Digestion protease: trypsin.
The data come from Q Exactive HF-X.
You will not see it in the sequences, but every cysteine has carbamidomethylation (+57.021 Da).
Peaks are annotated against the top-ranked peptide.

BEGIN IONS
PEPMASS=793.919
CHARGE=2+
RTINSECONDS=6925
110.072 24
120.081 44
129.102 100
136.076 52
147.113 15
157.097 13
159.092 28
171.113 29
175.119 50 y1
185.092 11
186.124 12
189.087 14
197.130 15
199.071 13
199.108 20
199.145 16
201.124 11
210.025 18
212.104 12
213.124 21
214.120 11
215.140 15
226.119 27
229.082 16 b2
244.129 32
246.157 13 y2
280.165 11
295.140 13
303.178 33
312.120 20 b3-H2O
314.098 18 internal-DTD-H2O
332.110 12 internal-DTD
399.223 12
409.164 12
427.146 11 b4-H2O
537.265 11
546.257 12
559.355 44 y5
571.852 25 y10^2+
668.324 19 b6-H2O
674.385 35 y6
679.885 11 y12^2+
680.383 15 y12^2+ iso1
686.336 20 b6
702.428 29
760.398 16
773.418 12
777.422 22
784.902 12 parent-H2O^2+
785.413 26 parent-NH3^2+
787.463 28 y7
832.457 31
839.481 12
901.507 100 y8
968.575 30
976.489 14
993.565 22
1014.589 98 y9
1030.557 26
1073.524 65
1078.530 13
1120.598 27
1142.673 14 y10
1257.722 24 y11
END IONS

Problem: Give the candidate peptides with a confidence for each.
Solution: (+42.01)-ADTDKLNIDSIIAR, very strong

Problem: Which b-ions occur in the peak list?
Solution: b2 and b6.